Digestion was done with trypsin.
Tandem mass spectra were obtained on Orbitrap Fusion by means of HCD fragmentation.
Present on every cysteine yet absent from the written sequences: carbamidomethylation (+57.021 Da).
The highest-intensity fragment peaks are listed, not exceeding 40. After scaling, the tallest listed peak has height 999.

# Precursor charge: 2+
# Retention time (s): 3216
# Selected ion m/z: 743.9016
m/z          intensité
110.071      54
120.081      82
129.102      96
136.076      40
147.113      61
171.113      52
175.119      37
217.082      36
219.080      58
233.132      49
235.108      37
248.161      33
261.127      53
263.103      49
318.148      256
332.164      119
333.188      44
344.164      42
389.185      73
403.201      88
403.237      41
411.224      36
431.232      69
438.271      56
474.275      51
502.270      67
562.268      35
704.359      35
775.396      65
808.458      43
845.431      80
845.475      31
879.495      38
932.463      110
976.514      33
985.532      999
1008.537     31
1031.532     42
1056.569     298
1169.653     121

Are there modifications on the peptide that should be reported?
Yes - oxidation on M3.

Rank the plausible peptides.
- VAM(+15.99)IAPIALEEGTR: very strong

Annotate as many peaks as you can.
985.532 (y9), 1056.569 (y10), 318.148 (b3), 1169.653 (y11), 332.164 (internal-AM(+15.99)I), 403.201 (internal-AM(+15.99)IA), 431.232 (b4), 502.270 (b5), 775.396 (y7), 219.080 (internal-AM(+15.99)), 438.271 (b5-CH4SO), 261.127 (internal-M(+15.99)I), 171.113 (b2), 474.275 (a5), 233.132 (internal-M(+15.99)I-CO), 333.188 (y3), 403.237 (a4), 175.119 (y1), 704.359 (y6)

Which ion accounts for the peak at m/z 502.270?
m/z 502.270 is labelled b5, which refers to the first 5 residues (VAMIA), charge 1+.

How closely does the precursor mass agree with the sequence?
Error in ppm: +1.7 (calculated m/z 743.9003).

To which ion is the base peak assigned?
Peak m/z 985.532 -> y9: the last 9 residues (PIALEEGTR), charge 1+.